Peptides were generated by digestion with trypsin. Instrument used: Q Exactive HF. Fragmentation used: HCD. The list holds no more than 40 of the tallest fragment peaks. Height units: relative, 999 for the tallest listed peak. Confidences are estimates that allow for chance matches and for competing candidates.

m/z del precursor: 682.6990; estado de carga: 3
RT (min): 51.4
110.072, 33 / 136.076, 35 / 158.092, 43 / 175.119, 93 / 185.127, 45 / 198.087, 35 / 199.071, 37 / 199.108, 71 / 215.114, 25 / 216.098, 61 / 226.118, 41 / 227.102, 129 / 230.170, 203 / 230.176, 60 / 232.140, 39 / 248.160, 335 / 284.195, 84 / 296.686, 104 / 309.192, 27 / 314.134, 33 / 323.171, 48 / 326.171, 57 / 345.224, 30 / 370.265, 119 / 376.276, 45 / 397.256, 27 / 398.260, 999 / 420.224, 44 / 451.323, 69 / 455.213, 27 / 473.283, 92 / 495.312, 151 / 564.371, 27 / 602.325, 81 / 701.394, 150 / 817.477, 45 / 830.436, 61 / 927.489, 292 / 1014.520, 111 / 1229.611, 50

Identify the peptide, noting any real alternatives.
{"(tmt)-PAPPPQSQSPEVEQLGR": "99%"}

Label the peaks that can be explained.
175.119 = y1 | 232.140 = y2 | 345.224 = y3 | 473.283 = y4 | 602.325 = y5 | 701.394 = y6 | 830.436 = y7 | 927.489 = y8 | 1014.520 = y9 | 1229.611 = y11 | 398.260 = b2 | 495.312 = b3 | 817.477 = b6 | 158.092 = y1-NH3 | 215.114 = y2-NH3 | 370.265 = a2 | 198.087 = internal-QS-H2O | 199.108 = internal-PE-CO | 216.098 = internal-QS | 226.118 = internal-PQ | 227.102 = internal-PE | 314.134 = internal-SPE | 323.171 = internal-PPQ | 326.171 = internal-PEV | 420.224 = internal-PPPQ | 455.213 = internal-PEVE | 230.170 = tag ion